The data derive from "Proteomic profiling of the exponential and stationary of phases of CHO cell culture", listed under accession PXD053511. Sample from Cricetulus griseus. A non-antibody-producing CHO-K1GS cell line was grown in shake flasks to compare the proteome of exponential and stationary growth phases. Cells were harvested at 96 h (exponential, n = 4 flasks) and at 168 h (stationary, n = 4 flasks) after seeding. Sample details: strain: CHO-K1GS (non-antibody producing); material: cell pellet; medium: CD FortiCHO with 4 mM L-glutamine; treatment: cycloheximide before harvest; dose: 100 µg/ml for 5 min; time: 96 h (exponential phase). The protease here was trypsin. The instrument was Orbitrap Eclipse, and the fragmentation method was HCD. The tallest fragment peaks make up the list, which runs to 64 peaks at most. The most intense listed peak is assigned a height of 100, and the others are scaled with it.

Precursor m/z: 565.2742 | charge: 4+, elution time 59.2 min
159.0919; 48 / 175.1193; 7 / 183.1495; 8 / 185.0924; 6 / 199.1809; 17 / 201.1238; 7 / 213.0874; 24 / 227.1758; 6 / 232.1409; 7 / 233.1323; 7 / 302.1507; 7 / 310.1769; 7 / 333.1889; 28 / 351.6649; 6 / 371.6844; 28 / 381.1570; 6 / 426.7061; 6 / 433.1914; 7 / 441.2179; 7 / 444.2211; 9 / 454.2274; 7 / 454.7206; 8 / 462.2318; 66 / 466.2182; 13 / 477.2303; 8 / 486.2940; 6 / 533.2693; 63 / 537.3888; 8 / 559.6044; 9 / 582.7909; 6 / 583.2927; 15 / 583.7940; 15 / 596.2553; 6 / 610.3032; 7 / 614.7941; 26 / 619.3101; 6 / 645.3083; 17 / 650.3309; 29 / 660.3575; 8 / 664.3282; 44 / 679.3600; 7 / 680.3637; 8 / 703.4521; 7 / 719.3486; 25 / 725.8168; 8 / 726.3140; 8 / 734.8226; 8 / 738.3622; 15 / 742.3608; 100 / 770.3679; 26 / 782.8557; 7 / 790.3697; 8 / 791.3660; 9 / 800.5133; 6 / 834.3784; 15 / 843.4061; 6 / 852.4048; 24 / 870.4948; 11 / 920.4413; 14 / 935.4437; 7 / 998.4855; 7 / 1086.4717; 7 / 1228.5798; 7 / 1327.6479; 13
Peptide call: LKEEFQHAMGGVPDWAETGR
Posterior probability: 0.90
Close rivals: none close
Modified residues: none; Molecular formula: C99H148N28O31S; Theoretical neutral mass: 2257.0586 Da; Intensity explained: 45%; Bonds covered: 9 of 19; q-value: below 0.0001; Neutral mass: 2257.068 Da; Order not fixed by the main ion series: L1-G11
Identified fragments:
159.0919; 48 = immonium W / 175.1193; 7 = y1 / 183.1495; 8 = ? / 185.0924; 6 = int(PD-CO) / 199.1809; 17 = ? / 201.1238; 7 = ? / 213.0874; 24 = int(PD) / 227.1758; 6 = ? / 232.1409; 7 = y2 / 233.1323; 7 = ? / 302.1507; 7 = ? / 310.1769; 7 = ? / 333.1889; 28 = y3 / 351.6649; 6 = y6-NH3++ / 371.6844; 28 = ? / 381.1570; 6 = ? / 426.7061; 6 = ? / 433.1914; 7 = ? / 441.2179; 7 = ? / 444.2211; 9 = y4-H2O / 454.2274; 7 = ? / 454.7206; 8 = ? / 462.2318; 66 = y4 / 466.2182; 13 = y8++ / 477.2303; 8 = ? / 486.2940; 6 = ? / 533.2693; 63 = y5 / 537.3888; 8 = ? / 559.6044; 9 = ? / 582.7909; 6 = ? / 583.2927; 15 = ? / 583.7940; 15 = ? / 596.2553; 6 = ? / 610.3032; 7 = ? / 614.7941; 26 = b11++ / 619.3101; 6 = ? / 645.3083; 17 = ? / 650.3309; 29 = ? / 660.3575; 8 = ? / 664.3282; 44 = b12++ / 679.3600; 7 = ? / 680.3637; 8 = ? / 703.4521; 7 = ? / 719.3486; 25 = y6 / 725.8168; 8 = ? / 726.3140; 8 = ? / 734.8226; 8 = ? / 738.3622; 15 = ? / 742.3608; 100 = ? / 770.3679; 26 = b14++ / 782.8557; 7 = ? / 790.3697; 8 = ? / 791.3660; 9 = ? / 800.5133; 6 = ? / 834.3784; 15 = y7 / 843.4061; 6 = ? / 852.4048; 24 = ? / 870.4948; 11 = ? / 920.4413; 14 = ? / 935.4437; 7 = ? / 998.4855; 7 = ? / 1086.4717; 7 = ? / 1228.5798; 7 = b11 / 1327.6479; 13 = b12
Probable second peptide in the scan: LLDHMQNTPGFMYK, charge 3, m/z 565.61; its peaks: b2 227.1758, y2 310.1769, y3 441.2179, b5 610.3032, y5 645.3083, b6 738.3622, y6 742.3608, y7 843.4061, b7 852.4048